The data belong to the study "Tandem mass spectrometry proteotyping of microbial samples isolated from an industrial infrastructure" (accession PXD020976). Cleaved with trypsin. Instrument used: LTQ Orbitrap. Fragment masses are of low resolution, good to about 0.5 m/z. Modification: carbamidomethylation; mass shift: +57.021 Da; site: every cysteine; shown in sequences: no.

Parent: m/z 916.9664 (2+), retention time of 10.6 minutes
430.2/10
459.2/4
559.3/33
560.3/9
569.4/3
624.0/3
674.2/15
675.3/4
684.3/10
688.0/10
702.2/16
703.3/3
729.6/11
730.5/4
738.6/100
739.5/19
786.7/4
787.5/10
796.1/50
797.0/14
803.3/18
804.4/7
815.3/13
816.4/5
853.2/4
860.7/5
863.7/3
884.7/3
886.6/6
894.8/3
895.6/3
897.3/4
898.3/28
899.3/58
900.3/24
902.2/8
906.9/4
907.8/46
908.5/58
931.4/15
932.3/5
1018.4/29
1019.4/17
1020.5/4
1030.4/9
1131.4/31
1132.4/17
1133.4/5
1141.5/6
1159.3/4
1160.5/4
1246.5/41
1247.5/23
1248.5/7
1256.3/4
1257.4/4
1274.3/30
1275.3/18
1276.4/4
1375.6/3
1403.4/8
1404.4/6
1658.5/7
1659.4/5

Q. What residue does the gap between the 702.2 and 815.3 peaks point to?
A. Difference 113.1, in line with leucine or isoleucine (L/I) (residue mass 113.1).

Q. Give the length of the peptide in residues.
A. It has 16 residues.

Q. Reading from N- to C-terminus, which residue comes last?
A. That is arginine (R).

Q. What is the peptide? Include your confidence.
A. IEDTKDLSKEDEAALR [near certain]

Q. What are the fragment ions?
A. 430.2 [y4] | 459.2 [b4] | 559.3 [y5] | 560.3 [y5 13C] | 674.2 [y6] | 675.3 [y6 13C] | 684.3 [b6-H2O] | 688.0 [y12^2+] | 702.2 [b6] | 703.3 [b6 13C] | 738.6 [y13^2+] | 796.1 [y14^2+] | 803.3 [y7] | 804.4 [y7 13C] | 815.3 [b7] | 816.4 [b7 13C] | 902.2 [b8] | 907.8 [p-H2O^2+] | 931.4 [y8] | 932.3 [y8 13C] | 1018.4 [y9] | 1019.4 [y9 13C] | 1030.4 [b9] | 1131.4 [y10] | 1132.4 [y10 13C] | 1141.5 [b10-H2O] | 1246.5 [y11] | 1247.5 [y11 13C] | 1375.6 [a12]

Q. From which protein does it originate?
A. ATP synthase subunit alpha (atpA, A0A7X2HQB1, Ralstonia pickettii), residues 486 to 501.